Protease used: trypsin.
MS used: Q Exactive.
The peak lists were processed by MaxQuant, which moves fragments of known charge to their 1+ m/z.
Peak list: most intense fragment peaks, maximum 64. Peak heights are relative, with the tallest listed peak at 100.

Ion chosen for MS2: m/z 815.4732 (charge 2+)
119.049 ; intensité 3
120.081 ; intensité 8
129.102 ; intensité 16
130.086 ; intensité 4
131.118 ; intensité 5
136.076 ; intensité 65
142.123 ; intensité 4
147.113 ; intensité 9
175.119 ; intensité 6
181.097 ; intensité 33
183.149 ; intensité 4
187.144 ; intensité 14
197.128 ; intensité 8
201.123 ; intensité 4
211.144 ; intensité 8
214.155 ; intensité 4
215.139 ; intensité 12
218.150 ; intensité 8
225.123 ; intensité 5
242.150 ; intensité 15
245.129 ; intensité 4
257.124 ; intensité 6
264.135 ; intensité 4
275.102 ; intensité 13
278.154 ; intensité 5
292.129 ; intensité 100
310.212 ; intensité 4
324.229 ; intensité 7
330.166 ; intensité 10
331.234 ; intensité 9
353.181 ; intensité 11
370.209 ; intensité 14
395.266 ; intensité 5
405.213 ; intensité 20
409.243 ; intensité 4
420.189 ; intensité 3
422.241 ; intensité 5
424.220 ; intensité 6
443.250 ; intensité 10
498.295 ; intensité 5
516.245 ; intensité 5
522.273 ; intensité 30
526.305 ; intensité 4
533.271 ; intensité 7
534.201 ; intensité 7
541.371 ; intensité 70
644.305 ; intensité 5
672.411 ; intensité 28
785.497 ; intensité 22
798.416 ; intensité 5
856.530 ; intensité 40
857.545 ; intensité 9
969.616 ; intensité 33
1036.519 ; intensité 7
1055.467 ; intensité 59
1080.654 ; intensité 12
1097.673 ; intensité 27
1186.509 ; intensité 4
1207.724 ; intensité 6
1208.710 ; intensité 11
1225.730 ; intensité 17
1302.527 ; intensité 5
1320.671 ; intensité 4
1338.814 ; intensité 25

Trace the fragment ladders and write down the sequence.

A neutral mass of 1628.932 Da follows from the precursor at m/z 815.4732 with charge 2+.

y ions, from the C-terminus, starting at water plus a proton (19.018):
y1 147.113: +128.095 = K
y2 218.150: +71.037 = A
y3 331.234: +113.084 = L/I
y5 541.371: +210.137 = a gap that could be L/I + P
y6 672.411: +131.040 = M
y7 785.497: +113.086 = L/I
y8 856.530: +71.033 = A
y9 969.616: +113.086 = L/I
y10 1097.673: +128.057 = Q
y11 1225.730: +128.057 = Q
y12 1338.814: +113.084 = L/I
Step from the final y ion to the whole peptide (MH+): 291.13 = a gap that could be Q + Y

The b ladder begins at 1.007 (a proton) and is read from the N-terminus:
b2 292.129: +291.122 = a gap that could be Q + Y
b3 405.213: +113.084 = L/I
b4 533.271: +128.058 = Q

So far the sequence reads {291.122}LQQLALM{210.137}LAK, with masses in place of the unread parts. Leu and Ile weigh the same, so both are written L.

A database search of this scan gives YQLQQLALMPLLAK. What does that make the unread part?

291.122 = YQ (calculated 291.122)
210.137 = PL (calculated 210.137)
The peptide's calculated mass is 1628.932 Da.

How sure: 99%
Marked peaks: 129.102 is y1-18; 130.086 is y1-17; 136.076 is imm(Y); 147.113 is y1; 183.149 is internal-PL-28; 201.123 is y2-17; 211.144 is internal-PL; 214.155 is internal-QL-28; 218.150 is y2; 242.150 is internal-QL; 257.124 is internal-QQ; 264.135 is a2; 275.102 is b2-17; 292.129 is b2; 324.229 is internal-PLL; 331.234 is y3; 370.209 is internal-QLQ; 395.266 is internal-PLLA; 405.213 is b3; 516.245 is b4-17; 533.271 is b4; 541.371 is y5; 644.305 is b5-17; 672.411 is y6; 785.497 is y7; 856.530 is y8; 969.616 is y9; 1080.654 is y10-17; 1097.673 is y10; 1208.710 is y11-17; 1225.730 is y11; 1338.814 is y12